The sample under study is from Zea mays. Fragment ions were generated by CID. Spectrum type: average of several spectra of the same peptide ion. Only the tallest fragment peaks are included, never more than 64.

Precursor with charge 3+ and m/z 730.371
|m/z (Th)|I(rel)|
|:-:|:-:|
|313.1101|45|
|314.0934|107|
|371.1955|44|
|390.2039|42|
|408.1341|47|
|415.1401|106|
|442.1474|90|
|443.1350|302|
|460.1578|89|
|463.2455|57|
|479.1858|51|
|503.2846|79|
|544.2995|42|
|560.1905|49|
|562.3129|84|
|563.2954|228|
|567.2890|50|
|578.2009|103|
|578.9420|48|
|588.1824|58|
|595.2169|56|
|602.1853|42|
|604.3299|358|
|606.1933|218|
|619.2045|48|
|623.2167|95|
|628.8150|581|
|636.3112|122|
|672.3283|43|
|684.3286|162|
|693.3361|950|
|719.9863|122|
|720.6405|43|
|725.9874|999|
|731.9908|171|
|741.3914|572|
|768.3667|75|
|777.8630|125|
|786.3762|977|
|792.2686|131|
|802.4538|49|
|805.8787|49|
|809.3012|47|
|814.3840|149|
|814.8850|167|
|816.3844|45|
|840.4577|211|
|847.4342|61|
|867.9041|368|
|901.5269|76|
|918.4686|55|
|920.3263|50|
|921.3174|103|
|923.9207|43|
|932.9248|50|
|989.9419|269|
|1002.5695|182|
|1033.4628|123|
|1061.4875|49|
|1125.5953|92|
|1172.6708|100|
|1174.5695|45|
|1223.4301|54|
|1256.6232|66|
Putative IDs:
* SVLYVPGMAPLSNEEIMNPK, probability 90%
Modifications: none; Molecular formula: C97H157N23O30S2; Monoisotopic mass: 2188.0908 Da
Assignments: b(4)+ 463.2455, b(5)-H2O+ 544.2995, b(5)+ 562.3129, y(11)++ 636.3112, y(15)-NH3++ 805.8787, y(15)++ 814.3840, y(15)++ iso1 814.8850, b(8)+ 847.4342, b(9)+ 918.4686, y(9)+ 1061.4875, y(10)+ 1174.5695